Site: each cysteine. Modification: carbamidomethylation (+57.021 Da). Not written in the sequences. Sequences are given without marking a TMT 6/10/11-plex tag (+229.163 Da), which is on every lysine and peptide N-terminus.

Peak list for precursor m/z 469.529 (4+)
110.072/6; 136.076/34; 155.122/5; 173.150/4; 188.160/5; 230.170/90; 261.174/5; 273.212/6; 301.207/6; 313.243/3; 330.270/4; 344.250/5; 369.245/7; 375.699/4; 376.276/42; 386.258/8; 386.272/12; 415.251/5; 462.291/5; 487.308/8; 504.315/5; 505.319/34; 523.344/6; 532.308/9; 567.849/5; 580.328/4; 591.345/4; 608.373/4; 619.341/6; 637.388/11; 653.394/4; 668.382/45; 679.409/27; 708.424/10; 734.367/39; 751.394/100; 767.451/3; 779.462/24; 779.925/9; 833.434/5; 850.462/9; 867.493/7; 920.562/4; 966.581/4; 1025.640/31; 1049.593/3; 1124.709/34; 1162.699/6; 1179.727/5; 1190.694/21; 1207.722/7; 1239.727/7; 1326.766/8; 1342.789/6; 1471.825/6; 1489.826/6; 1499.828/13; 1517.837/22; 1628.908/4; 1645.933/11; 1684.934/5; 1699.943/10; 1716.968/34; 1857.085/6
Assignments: 751.394 b4, 230.170 tag ion, 668.382 y3, 376.276 y1, 734.367 b4-17, 136.076 Y immonium, 505.319 y2, 1124.709 y5, 1025.640 y4, 1190.694 b6-17, 1499.828 b8, 386.272 b1, 850.462 b5, 532.308 b2-17, 1326.766 y7, 487.308 y2-18, 1207.722 b6, 1239.727 y6, 1471.825 y8-18, 619.341 b3-17, 1489.826 y8, 1179.727 a6, 504.315 y4-18(2+), 833.434 b5-17, 608.373 a3
Potential peptides:
#1 RYSDVKYEK (secure)
Share of listed intensity explained: 66%; Bonds covered: 8 of 8; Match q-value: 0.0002; Protein match: DNA-directed RNA polymerase subunit beta' (rpoC, P60284); Location: 1183-1191; Species: Staphylococcus aureus; Measured neutral mass: 1874.087 Da; Order not shown by the fragments: none

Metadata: Organism: Staphylococcus aureus. Sample conditions: tmt mix: ticagrelor doses and temperatures (2D thermal proteome profiling). Digestion: trypsin. The instrument was Q Exactive.